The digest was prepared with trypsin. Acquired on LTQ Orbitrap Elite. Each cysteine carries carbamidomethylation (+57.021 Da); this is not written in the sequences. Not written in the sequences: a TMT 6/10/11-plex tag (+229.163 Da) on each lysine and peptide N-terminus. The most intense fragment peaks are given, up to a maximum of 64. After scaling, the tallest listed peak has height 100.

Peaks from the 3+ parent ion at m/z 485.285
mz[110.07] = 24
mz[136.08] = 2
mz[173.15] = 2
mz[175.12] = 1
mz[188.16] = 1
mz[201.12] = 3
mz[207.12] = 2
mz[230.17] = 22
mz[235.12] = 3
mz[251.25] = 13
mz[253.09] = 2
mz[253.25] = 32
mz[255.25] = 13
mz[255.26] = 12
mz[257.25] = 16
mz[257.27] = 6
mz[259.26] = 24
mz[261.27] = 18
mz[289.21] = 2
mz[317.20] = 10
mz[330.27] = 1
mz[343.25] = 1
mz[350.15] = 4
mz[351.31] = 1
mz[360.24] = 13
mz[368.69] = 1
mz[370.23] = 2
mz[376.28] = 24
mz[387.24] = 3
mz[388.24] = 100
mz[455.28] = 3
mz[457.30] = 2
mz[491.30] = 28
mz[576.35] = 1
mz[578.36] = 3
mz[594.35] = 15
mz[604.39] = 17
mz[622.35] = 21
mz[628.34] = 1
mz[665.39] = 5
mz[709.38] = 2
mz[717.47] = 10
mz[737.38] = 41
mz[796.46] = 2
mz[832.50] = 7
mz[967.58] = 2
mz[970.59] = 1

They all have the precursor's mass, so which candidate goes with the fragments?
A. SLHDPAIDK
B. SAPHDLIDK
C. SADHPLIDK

Choice B, SAPHDLIDK. Matched fragment ions of the b and y series: 4 for A, 9 for B and 7 for C.

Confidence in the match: 99%
Peak identities: b2 at 388.24, b5 at 737.38, y2 at 491.30, y1 at 376.28, immonium H at 110.07, intact tag at 230.17, b4 at 622.35, y3 at 604.39, a4 at 594.35, a2 at 360.24, b1 at 317.20, y4 at 717.47, y5 at 832.50, int(PHD) at 350.15, int(PH) at 235.12, a1 at 289.21, int(HD) at 253.09, a5 at 709.38, b2-H2O at 370.23, int(PH-CO) at 207.12, a3 at 457.30